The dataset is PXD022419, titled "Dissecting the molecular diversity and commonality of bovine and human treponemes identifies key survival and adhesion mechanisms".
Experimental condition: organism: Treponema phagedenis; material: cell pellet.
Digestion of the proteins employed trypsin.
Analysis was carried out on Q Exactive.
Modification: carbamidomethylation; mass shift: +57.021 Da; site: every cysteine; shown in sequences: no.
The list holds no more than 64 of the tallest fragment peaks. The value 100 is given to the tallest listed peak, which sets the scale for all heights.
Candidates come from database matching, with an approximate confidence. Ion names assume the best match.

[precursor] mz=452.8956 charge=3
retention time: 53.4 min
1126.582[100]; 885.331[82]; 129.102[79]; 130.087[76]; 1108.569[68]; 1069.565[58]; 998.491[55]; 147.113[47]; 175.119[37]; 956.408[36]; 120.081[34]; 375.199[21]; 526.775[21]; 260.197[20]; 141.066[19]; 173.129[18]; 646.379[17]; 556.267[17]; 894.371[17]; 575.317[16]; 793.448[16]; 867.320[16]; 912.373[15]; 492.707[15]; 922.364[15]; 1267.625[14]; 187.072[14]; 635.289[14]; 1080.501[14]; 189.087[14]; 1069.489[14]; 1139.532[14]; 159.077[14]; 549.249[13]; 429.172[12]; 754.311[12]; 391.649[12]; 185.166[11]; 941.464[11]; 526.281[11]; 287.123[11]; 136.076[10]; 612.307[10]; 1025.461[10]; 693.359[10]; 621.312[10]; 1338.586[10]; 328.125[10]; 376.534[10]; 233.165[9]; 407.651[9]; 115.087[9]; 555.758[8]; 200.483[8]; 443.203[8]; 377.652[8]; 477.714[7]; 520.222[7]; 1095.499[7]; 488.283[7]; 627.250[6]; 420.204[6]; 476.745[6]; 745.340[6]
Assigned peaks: y1 = 147.113, y2 = 260.197, y9 = 1069.565, b2 = 187.072, b8 = 885.331, y1-H2O = 129.102, y1-NH3 = 130.087, y9-H2O 2+ = 526.281, y9-NH3 2+ = 526.775, y11-H2O = 1267.625, b8-H2O = 867.320, a2 = 159.077, immonium Y = 136.076
Best match: ADTPVYAEVIIK and a calcium ion in place of two protons (+37.947 Da), position not fixed by the fragments [40%]
Neutral mass: 1355.665 Da